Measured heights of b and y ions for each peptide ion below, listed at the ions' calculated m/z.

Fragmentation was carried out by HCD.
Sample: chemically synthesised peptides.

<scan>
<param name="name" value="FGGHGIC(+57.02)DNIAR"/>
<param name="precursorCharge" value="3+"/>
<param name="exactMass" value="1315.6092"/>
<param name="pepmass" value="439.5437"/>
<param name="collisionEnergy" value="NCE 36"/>
<masses>175.1190 200.0924 205.0972 228.6031 246.1561 285.1452 359.2401 399.1775 456.1990 473.2831 528.2562 536.2375 556.7669 569.2831 585.2776 588.3100 729.3137 748.3406 861.4247 918.4462 958.3836</masses>
<heights>100 10 5 3 96 1 46 12 43 70 12 1 1 20 3 36 3 41 13 55 3</heights>
<ion>"y1" "b4 2+" "b2" "b5 2+" "y2" "b6 2+" "y3" "b4" "b5" "y4" "y9 2+" "b10 2+" "y10 2+" "b6" "y11 2+" "y5" "b7" "y6" "y7" "y8" "b9"</ion>
</scan>

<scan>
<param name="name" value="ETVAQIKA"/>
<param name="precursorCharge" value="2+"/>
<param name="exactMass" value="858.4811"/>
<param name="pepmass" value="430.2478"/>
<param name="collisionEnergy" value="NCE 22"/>
<masses>218.1499 231.0975 265.6685 315.2027 330.1660 331.2340 365.7265 459.2926 530.3297 629.3981 642.3457 730.4457</masses>
<heights>44 13 6 27 2 48 2 46 100 48 3 4</heights>
<ion>"y2" "b2" "y5 2+" "y6 2+" "b3" "y3" "y7 2+" "y4" "y5" "y6" "b6" "y7"</ion>
</scan>

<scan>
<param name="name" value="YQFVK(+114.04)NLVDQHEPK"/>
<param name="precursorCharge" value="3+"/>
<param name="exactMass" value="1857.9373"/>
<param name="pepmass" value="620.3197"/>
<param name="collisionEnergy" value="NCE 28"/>
<masses>147.1128 187.1077 244.1656 292.1292 373.2082 377.1799 426.7141 439.1976 510.2671 538.2660 540.2776 638.3256 661.3466 710.8808 753.3526 784.4150 848.4443 852.4210 965.5051 1007.5309 1079.5480</masses>
<heights>13 3 23 37 3 3 3 8 6 3 7 6 16 17 25 100 10 18 6 5 9</heights>
<ion>"y1" "y3 2+" "y2" "b2" "y3" "y6 2+" "y7 2+" "b3" "y4" "b4" "y9 2+" "y5" "y10 2+" "y11 2+" "y6" "y12 2+" "y13 2+" "y7" "y8" "b7" "y9"</ion>
</scan>

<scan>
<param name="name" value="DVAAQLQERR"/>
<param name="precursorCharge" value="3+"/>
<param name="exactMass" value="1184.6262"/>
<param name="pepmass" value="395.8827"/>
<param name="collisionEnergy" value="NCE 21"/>
<masses>215.1026 331.2201 351.2063 415.2356 450.7541 486.2727</masses>
<heights>8 2 1 2 13 100</heights>
<ion>"b2" "y2" "y5 2+" "y6 2+" "y7 2+" "y8 2+"</ion>
</scan>

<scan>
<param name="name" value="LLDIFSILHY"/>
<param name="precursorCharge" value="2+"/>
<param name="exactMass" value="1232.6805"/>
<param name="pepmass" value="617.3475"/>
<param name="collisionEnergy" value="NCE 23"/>
<masses>182.0812 227.1754 319.1401 342.2024 432.2242 455.2864 504.2635 526.8106 545.3082 560.8055 602.3548 632.3402 689.3868 779.4086 802.4709 892.4927 1007.5197 1052.6139 1120.6038</masses>
<heights>3 41 9 38 6 16 2 5 6 3 8 25 3 62 1 17 100 2 8</heights>
<ion>"y1" "b2" "y2" "b3" "y3" "b4" "y8 2+" "b9 2+" "y4" "y9 2+" "b5" "y5" "b6" "y6" "b7" "y7" "y8" "b9" "y9"</ion>
</scan>

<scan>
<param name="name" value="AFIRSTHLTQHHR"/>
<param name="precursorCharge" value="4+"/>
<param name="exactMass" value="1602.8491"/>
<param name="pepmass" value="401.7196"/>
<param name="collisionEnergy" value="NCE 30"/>
<masses>156.5926 175.1190 219.1128 225.1220 289.1513 312.1779 339.6751 396.2172 407.2219 424.8938 449.2368 462.5885 464.7466 511.6113 514.2878 577.2953 676.3777 678.3430 791.4271 813.4366</masses>
<heights>21 87 17 21 9 73 42 54 18 6 61 100 11 87 7 45 17 97 26 7</heights>
<ion>"y2 2+" "y1" "b2" "y3 2+" "y4 2+" "y2" "y5 2+" "y6 2+" "b7 2+" "y10 3+" "y3" "y11 3+" "y7 2+" "y12 3+" "b9 2+" "y4" "b6" "y5" "y6" "b7"</ion>
</scan>

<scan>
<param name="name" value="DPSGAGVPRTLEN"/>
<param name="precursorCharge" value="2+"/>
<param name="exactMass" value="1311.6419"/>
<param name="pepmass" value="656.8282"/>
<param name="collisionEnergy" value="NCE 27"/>
<masses>133.0608 213.0870 262.1034 300.1190 357.1405 428.1776 469.7382 485.1991 550.7884 584.2675 590.8015 599.3148 632.3362 729.3890 828.4574 885.4789 956.5160 1013.5374 1051.5531 1100.5695 1180.5957</masses>
<heights>9 18 3 22 14 37 2 22 1 52 14 16 2 100 8 56 18 29 5 16 5</heights>
<ion>"y1" "b2" "y2" "b3" "b4" "b5" "b10 2+" "b6" "y11 2+" "b7" "b12 2+" "y12 2+" "y5" "y6" "y7" "y8" "y9" "y10" "b11" "y11" "b12"</ion>
</scan>

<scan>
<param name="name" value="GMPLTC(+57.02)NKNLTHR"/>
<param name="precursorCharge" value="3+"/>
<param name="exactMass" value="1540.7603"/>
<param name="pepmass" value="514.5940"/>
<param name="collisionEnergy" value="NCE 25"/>
<masses>189.0692 413.2256 521.7642 572.2880 628.8300 640.3525 677.3564</masses>
<heights>8 3 1 14 8 1 100</heights>
<ion>"b2" "y3" "y8 2+" "y9 2+" "y10 2+" "y5" "y11 2+"</ion>
</scan>

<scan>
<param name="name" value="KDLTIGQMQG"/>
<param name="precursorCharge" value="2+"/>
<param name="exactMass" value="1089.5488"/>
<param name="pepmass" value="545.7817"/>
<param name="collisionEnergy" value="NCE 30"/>
<masses>204.0979 244.1292 286.1761 314.6869 335.1384 357.2133 378.7162 444.2364 458.2609 508.2657 520.2184 571.3450 628.3665 633.3025 756.4250 887.4655</masses>
<heights>45 18 1 4 31 28 8 8 17 2 8 53 14 8 100 48</heights>
<ion>"y2" "b2" "b5 2+" "b6 2+" "y3" "b3" "b7 2+" "b8 2+" "b4" "b9 2+" "y5" "b5" "b6" "y6" "b7" "b8"</ion>
</scan>

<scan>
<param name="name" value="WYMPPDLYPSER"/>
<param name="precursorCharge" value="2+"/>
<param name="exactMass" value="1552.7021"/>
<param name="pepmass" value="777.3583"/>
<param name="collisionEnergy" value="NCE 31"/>
<masses>175.1190 350.1499 481.1904 488.2463 488.7404 537.2667 602.7870 651.3097 764.3937 879.4207 976.4734 1073.5262 1204.5667 1367.6300</masses>
<heights>4 31 3 14 15 100 3 7 16 9 33 69 19 3</heights>
<ion>"y1" "b2" "b3" "y4" "y8 2+" "y9 2+" "y10 2+" "y5" "y6" "y7" "y8" "y9" "y10" "y11"</ion>
</scan>

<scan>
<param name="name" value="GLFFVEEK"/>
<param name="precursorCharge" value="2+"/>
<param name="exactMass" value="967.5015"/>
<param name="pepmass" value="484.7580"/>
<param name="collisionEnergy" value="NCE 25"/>
<masses>147.1128 171.1128 276.1554 318.1812 399.7053 405.1980 456.2473 465.2496 504.2664 651.3348 798.4033</masses>
<heights>2 26 10 12 40 10 1 2 41 64 100</heights>
<ion>"y1" "b2" "y2" "b3" "y6 2+" "y3" "y7 2+" "b4" "y4" "y5" "y6"</ion>
</scan>

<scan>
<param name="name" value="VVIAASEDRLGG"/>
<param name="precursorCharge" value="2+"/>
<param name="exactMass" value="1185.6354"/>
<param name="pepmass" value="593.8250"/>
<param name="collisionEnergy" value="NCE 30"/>
<masses>133.0608 199.1441 246.1448 312.2282 383.2653 402.2459 402.6960 438.2145 454.3024 471.2562 494.7565 517.2729 556.3090 646.3155 733.3475 804.3846 875.4218 941.5051 988.5058 1087.5742</masses>
<heights>3 95 2 35 14 9 3 2 4 2 7 13 3 14 58 88 100 3 74 5</heights>
<ion>"y2" "b2" "y3" "b3" "b4" "y4" "y8 2+" "y9 2+" "b5" "b9 2+" "y10 2+" "y5" "b11 2+" "y6" "y7" "y8" "y9" "b9" "y10" "y11"</ion>
</scan>

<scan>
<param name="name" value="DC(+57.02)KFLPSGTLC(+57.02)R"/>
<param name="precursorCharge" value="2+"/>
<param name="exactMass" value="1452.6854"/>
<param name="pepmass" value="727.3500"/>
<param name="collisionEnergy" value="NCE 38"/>
<masses>175.1190 276.0649 335.1496 395.6974 404.1598 448.2337 549.2814 551.2283 606.3028 664.3123 693.3348 790.3876 903.4717 1050.5400 1178.6350</masses>
<heights>7 16 1 1 5 1 3 19 3 3 5 100 30 30 4</heights>
<ion>"y1" "b2" "y2" "y7 2+" "b3" "y3" "y4" "b4" "y5" "b5" "y6" "y7" "y8" "y9" "y10"</ion>
</scan>